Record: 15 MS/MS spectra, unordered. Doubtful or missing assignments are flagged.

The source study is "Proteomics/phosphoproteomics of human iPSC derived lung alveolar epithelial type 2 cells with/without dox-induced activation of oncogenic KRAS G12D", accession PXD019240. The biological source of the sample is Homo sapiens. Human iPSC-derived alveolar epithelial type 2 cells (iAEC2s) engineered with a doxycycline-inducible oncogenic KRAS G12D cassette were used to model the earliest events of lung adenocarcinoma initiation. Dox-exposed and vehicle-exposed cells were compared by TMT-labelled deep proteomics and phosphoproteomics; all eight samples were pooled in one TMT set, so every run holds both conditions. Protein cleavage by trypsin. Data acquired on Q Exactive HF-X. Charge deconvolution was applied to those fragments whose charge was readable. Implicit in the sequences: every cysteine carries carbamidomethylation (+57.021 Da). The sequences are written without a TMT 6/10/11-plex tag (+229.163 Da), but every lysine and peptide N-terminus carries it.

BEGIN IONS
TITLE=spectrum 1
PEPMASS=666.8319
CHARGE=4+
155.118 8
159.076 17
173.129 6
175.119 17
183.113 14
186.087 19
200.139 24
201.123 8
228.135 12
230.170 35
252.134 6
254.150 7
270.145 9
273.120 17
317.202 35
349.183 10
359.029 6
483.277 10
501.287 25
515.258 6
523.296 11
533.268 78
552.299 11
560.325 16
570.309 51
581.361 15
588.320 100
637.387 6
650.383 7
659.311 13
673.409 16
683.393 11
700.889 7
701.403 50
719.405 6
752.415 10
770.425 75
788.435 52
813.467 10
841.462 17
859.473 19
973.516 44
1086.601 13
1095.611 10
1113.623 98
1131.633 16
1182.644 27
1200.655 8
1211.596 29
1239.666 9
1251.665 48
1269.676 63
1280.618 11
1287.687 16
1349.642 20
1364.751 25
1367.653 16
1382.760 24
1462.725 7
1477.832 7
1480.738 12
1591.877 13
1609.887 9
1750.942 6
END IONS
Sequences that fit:
1) SPSSLSANIISS(ph)PKGS(ph)PSSSR, 70%
2) SPSSLSANIIS(ph)SPKGS(ph)PSSSR, 25%
Taxon: Homo sapiens
What each peak is, taking the likeliest candidate:
y1 +R	175.119
y3 +SS	349.183
y5 +PS	533.268
y9	1211.596
b1 +S	317.202
b3 +PS	501.287
b4 +S	588.320
b5 +L	701.403
b6 +S	788.435
b7 +A	859.473
b8 +N	973.516
b9 +I	1086.601
y5-H2O	515.258
y7-H3PO4	659.311
y9-H3PO4	1113.623
y10-H3PO4	1280.618
y11-H3PO4	1367.653
y12-H3PO4	1480.738
b3-H2O	483.277
b4-H2O	570.309
b5-H2O	683.393
b6-H2O	770.425
b7-H2O	841.462
a4	560.325
a5	673.409
internal SA	159.076
internal SL-CO	173.129
internal SL-H2O	183.113
internal AN	186.087
internal NI-CO	200.139
internal SL	201.123
internal NI	228.135
internal SAN	273.120
intact tag	230.170

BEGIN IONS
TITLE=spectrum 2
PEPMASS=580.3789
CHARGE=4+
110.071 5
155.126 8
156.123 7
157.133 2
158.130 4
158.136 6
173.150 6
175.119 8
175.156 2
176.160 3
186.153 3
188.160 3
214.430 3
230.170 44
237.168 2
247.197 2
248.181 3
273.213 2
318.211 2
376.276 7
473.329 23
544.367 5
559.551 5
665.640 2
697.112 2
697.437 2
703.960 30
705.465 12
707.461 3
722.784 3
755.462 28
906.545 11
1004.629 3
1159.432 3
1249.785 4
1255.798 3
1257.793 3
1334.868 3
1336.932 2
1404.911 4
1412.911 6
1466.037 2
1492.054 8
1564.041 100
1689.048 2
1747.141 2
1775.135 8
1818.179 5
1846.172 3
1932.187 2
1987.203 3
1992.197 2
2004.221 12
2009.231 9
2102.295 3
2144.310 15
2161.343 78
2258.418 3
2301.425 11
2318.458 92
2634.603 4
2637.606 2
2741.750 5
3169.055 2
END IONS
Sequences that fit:
1) KFEKNLTLLAPK, 25%
What each peak is:
y1 +K	376.276
y2 +P	473.329
y2²⁺	237.168
y3 +A	544.367
b9	1775.135
b10 +A	1846.172
a9	1747.141
a10	1818.179
intact tag	230.170

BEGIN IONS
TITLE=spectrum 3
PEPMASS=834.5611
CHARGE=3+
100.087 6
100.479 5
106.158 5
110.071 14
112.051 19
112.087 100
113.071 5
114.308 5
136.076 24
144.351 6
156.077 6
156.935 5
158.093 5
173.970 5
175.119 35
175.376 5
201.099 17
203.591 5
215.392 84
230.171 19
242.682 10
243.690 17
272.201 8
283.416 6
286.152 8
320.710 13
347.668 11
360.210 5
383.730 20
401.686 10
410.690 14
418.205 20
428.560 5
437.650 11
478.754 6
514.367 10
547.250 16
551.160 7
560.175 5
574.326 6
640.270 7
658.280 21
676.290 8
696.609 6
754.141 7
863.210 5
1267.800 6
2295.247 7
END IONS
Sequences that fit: no peptide assigned

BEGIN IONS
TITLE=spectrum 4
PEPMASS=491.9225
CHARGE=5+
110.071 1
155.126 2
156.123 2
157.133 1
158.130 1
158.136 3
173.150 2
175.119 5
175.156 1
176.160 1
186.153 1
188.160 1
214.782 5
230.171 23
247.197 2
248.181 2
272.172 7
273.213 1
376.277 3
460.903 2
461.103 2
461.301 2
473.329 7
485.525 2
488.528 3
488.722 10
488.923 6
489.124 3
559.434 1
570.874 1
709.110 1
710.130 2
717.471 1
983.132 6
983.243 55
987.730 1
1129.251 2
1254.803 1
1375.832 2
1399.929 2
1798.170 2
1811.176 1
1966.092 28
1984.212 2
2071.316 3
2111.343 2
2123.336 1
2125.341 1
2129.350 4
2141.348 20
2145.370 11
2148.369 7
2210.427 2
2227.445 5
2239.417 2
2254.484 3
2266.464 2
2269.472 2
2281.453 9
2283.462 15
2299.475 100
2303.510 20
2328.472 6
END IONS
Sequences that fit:
1) KQKENKPGKPR, 60%
What each peak is:
y1 +R	175.119
y2 +P	272.172
y6²⁺	570.874
y7 +N	1254.803
b10	2281.453
a1	559.434
intact tag	230.171

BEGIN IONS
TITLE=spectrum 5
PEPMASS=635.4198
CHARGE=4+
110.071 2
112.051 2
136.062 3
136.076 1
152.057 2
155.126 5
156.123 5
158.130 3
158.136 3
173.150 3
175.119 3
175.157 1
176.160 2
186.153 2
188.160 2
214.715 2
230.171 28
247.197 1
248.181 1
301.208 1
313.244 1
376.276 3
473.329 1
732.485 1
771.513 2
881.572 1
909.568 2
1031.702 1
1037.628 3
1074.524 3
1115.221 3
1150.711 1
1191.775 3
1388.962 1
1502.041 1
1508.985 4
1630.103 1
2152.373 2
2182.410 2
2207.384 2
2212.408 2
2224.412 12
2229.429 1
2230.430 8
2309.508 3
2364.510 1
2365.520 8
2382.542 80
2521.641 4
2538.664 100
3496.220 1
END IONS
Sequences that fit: no confident match

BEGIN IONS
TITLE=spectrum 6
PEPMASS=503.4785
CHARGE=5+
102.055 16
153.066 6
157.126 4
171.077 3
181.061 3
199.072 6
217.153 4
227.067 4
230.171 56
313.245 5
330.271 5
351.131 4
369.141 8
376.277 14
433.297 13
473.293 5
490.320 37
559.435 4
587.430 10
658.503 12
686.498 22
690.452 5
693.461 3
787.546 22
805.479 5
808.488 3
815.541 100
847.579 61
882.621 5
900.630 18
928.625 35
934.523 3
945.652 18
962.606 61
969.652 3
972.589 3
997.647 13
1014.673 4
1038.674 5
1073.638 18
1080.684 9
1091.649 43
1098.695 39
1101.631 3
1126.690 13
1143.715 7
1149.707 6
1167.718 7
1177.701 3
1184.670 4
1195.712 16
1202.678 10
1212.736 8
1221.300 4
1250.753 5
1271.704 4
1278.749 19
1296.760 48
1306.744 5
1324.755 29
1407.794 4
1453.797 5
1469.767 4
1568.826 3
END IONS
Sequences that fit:
1) DIKEMSEEMDKNK, 35%
What each peak is:
y1 +K	376.277
y2 +N	490.320
y3 +K	847.579
y4 +D	962.606
b3 +DIK	815.541
y2-NH3	473.293
a3	787.546
imm(E)	102.055
intact tag	230.171

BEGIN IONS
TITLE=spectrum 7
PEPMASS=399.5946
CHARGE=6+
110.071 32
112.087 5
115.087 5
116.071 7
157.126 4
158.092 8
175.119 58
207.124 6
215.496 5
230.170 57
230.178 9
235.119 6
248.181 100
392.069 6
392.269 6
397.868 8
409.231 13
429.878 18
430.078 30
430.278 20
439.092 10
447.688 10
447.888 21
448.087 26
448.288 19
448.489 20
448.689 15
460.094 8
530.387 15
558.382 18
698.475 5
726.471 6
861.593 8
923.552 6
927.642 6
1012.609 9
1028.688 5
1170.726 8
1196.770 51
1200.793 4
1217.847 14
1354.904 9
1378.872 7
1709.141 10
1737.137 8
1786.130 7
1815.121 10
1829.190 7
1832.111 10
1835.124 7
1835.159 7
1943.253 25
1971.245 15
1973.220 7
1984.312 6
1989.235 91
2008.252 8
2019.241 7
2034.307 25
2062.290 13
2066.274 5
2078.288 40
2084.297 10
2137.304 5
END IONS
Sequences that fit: unassigned

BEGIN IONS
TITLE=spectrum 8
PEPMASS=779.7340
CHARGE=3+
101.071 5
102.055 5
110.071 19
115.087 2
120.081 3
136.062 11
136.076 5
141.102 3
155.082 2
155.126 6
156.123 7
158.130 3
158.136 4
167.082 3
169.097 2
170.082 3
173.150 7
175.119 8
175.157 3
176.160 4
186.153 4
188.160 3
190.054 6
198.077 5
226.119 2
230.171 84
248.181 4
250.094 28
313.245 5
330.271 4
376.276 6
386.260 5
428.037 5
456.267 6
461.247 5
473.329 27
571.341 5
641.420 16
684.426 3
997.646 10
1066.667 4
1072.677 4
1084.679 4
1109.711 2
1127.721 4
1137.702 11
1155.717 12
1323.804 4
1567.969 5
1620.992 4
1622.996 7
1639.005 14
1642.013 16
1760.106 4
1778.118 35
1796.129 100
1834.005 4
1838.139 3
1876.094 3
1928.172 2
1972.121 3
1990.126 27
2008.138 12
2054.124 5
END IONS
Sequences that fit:
1) VGCADSRLLS(ph)PACPAPK, 35%
What each peak is:
y1 +K	376.276
y2 +P	473.329
y4 +PA	641.420
b2 +VG	386.260
intact tag	230.171

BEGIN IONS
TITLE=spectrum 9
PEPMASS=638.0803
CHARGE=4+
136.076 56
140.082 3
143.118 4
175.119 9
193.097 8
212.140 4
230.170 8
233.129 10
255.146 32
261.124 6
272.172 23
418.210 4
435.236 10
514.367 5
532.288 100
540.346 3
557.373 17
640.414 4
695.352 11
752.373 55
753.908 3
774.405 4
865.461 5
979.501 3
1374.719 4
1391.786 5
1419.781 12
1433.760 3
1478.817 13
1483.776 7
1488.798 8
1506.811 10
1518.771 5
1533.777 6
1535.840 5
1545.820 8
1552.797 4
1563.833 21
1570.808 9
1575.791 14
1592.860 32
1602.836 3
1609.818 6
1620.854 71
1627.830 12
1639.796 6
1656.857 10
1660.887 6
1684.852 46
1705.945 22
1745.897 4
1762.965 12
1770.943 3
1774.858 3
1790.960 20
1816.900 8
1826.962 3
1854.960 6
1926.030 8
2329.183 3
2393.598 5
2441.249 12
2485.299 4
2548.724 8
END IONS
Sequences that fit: no reliable match

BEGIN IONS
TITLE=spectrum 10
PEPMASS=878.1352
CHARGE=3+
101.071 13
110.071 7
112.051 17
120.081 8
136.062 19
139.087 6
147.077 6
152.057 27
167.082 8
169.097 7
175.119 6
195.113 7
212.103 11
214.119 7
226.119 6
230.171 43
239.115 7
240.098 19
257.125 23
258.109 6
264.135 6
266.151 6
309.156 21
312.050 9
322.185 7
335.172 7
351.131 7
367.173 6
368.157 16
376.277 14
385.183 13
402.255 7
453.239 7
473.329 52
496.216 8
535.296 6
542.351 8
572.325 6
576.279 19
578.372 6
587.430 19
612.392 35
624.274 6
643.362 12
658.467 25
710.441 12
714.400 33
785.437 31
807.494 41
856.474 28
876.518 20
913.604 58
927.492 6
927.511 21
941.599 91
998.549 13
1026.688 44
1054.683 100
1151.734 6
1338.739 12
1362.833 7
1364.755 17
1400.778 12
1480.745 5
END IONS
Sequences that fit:
1) KAPWIPPNPTS(ph)PPAS(ph)PK, 90%
2) KAPWIPPNPT(ph)SPPAS(ph)PK, 10%
Matched intensity: 49%
Taxon: Homo sapiens
What each peak is, taking the likeliest candidate:
y1 +K	376.277
y2 +P	473.329
y6²⁺	453.239
b1 +K	587.430
b2 +A	658.467
b4 +PW	941.599
b5 +I	1054.683
b6 +P	1151.734
b8 +PN	1362.833
y3-H3PO4	542.351
y5-H3PO4	710.441
y6-H3PO4	807.494
y12-H3PO4	1480.745
a4	913.604
a5	1026.688
internal PPA	266.151
internal PPN	309.156
intact tag	230.171

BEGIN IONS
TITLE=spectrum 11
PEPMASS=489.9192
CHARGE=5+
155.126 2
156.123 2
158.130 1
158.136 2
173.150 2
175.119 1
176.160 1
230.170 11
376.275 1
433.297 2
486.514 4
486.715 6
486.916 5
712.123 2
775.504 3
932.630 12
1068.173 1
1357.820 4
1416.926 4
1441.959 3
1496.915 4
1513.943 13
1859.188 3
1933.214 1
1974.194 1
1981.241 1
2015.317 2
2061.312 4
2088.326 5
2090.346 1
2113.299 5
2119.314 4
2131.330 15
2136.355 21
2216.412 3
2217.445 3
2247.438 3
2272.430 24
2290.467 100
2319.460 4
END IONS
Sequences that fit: no peptide assigned

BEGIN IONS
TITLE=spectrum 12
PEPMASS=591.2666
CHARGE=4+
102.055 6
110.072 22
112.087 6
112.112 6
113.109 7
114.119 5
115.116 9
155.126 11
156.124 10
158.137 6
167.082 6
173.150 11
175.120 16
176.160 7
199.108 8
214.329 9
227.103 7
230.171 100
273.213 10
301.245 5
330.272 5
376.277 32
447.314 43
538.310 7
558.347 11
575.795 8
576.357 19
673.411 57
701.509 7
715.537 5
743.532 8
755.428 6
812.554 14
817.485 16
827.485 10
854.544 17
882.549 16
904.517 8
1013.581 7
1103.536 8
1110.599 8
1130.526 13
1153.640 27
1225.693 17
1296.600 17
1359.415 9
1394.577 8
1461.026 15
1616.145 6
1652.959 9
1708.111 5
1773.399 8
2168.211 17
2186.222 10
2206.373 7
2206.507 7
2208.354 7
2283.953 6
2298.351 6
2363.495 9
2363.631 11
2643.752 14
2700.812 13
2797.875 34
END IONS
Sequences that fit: unknown

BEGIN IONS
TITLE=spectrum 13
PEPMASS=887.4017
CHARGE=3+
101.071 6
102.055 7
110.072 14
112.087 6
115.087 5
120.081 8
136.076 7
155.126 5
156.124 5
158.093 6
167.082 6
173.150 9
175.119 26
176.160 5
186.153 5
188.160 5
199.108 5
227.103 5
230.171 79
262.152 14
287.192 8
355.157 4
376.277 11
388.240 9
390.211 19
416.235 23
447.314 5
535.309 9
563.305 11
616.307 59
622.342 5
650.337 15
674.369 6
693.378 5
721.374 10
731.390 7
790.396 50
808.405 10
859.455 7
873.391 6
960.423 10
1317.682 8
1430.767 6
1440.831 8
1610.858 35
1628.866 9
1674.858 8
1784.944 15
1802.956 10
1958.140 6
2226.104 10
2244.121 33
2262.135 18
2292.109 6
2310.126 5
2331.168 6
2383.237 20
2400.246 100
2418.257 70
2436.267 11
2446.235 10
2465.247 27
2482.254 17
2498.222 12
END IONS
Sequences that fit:
1) GEFSAS(ph)PM(ox)LKSGMS(ph)PEQSR, 98%
Matched intensity: 43%
Taxon: Homo sapiens
What each peak is:
y1 +R	175.119
y2 +S	262.152
y3 +Q	390.211
y5 +PE	616.307
b1 +G	287.192
b2 +E	416.235
b3 +F	563.305
b4 +S	650.337
b5 +A	721.374
y1-NH3	158.093
y8-H3PO4	873.391
y9-H3PO4	960.423
y10-H3PO4	1317.682
y11-H3PO4	1430.767
y13-H3PO4	1674.858
b6-H3PO4	790.396
a2	388.240
a3	535.309
a4	622.342
a5	693.378
imm(Q)	101.071
imm(E)	102.055
imm(R-NH3)	112.087
imm(F)	120.081
intact tag	230.171

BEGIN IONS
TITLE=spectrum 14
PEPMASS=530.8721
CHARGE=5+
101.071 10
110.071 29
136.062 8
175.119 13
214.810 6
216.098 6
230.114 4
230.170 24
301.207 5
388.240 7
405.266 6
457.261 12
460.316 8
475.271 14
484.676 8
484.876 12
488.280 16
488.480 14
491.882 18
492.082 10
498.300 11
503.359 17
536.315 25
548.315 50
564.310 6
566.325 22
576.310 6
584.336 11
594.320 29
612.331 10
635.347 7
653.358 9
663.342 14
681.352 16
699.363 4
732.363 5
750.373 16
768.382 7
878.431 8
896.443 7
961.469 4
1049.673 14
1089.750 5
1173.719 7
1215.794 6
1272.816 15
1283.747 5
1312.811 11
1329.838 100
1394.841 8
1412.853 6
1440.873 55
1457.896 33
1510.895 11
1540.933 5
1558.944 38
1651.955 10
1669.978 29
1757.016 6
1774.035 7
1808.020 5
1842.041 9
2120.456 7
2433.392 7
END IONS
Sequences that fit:
1) ASSHSS(ph)QTQGGGS(ph)VTKKR, 65%
2) ASSHS(ph)SQTQGGGS(ph)VTKKR, 25%
Taxon: Homo sapiens
What each peak is, taking the likeliest candidate:
y1 +R	175.119
y5	1089.750
b1 +A	301.207
b2 +S	388.240
b3 +S	475.271
b4 +H	612.331
b5 +S	699.363
y7-H3PO4	1215.794
y8-H3PO4	1272.816
y9-H3PO4	1329.838
y10-H3PO4	1457.896
y11-H3PO4	1558.944
b3-H2O	457.261
b4-H2O	594.320
b5-H2O	681.352
b6-H3PO4	768.382
b7-H3PO4	896.443
a4	584.336
prec⁴⁺	663.342
imm(Q)	101.071
imm(H)	110.071
intact tag	230.170

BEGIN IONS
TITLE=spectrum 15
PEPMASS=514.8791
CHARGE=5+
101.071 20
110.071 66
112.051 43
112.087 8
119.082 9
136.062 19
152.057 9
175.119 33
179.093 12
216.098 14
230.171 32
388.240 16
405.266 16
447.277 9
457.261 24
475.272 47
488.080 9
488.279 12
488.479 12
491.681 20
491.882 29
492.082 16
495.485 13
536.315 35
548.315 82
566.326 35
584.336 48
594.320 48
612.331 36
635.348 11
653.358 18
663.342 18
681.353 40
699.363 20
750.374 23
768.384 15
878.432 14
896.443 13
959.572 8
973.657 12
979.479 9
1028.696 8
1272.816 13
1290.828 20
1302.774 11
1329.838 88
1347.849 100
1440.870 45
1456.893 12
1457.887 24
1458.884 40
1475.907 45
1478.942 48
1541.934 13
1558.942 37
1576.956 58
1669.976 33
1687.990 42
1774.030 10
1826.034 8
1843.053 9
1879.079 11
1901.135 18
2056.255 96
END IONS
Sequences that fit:
1) ASSHSS(ph)QTQGGGSVTKKR, 85%
2) ASSHSSQT(ph)QGGGSVTKKR, 10%
Matched intensity: 55%
Taxon: Homo sapiens
What each peak is, taking the likeliest candidate:
y1 +R	175.119
y8	1290.828
y9 +G	1347.849
y10 +Q	1475.907
y11 +T	1576.956
b2 +AS	388.240
b3 +S	475.272
b4 +H	612.331
b5 +S	699.363
y4-NH3	973.657
y8-H2O	1272.816
y9-H2O	1329.838
y10-H2O	1457.887
y10-NH3	1458.884
y11-H2O	1558.942
y12-NH3	1687.990
y13-H3PO4	1774.030
b3-H2O	457.261
b4-H2O	594.320
b5-H2O	681.353
b6-H3PO4	768.384
b7-H3PO4	896.443
a3	447.277
a4	584.336
imm(Q)	101.071
imm(H)	110.071
imm(R-NH3)	112.087
intact tag	230.171